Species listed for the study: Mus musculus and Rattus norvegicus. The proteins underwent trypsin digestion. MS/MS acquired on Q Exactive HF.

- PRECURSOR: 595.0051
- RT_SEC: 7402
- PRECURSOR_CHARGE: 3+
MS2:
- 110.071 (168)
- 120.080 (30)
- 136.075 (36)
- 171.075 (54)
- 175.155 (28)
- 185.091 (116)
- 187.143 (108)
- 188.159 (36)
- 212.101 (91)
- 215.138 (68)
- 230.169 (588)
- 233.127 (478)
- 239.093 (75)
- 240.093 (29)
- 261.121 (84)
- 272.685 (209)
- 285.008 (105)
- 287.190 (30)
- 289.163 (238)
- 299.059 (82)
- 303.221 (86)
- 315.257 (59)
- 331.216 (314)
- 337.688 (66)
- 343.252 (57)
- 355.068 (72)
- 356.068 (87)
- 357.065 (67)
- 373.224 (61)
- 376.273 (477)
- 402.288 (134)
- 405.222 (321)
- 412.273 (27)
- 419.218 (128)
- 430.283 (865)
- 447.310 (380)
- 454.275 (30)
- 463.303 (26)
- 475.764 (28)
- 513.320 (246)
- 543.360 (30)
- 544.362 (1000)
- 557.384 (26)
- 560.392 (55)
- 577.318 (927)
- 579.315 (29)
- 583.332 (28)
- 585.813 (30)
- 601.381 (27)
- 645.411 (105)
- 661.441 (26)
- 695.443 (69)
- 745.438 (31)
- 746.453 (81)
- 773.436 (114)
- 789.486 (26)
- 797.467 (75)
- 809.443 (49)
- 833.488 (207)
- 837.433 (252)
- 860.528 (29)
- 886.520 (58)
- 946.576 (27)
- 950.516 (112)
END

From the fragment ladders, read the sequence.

The precursor at m/z 595.0051 with charge 3+ has a neutral mass of 1781.993 Da.

Beginning at water plus a proton (19.018), read the y ions from the C-terminus:
y1 376.273: +357.255 = K(+229.16)
y2 447.310: +71.037 = A
y3 544.362: +97.052 = P
y4 645.411: +101.049 = T
y5 746.453: +101.042 = T
y6 833.488: +87.035 = S
y7 946.576: +113.088 = L/I
Last y -> MH+ (whole peptide): 836.42 = residues not identified by this step

b ions: N-terminus first, starting mass one proton (1.007):
b1 331.216: +330.209 = T with the terminal +229.16
b2 430.283: +99.067 = V
b3 577.318: +147.035 = M(+15.99)
b5 837.433: +260.115 = a gap that may be L/I + M(+15.99), or P + Y (this step gives no order)
b6 950.516: +113.083 = L/I

Combined: [TMT6plex]-TVM[Oxidation][260.115]LSTTPAK[TMT6plex]. These steps give only the mass of each gap. Leu and Ile weigh the same, so both are written L.

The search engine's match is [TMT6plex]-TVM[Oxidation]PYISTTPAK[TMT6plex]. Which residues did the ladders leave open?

260.115 = PY (calculated 260.116)
Its calculated mass is 1782.000 Da, and the precursor gives 1781.993.

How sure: 99%
Ion assignments: Y immonium (136.075), whole tag (230.169), internal PY-CO (233.127), internal PY (261.121), y3^2+ (272.685), a1 (303.221), b1 (331.216), y1 (376.273), a2 (402.288), b2-H2O (412.273), b2 (430.283), y2 (447.310), b3-CH4SO (513.320), y3 (544.362), b3 (577.318), y4 (645.411), y5 (746.453), b5-CH4SO (773.436), a5 (809.443), y6 (833.488), b5 (837.433), b6-CH4SO (886.520), y7 (946.576), b6 (950.516)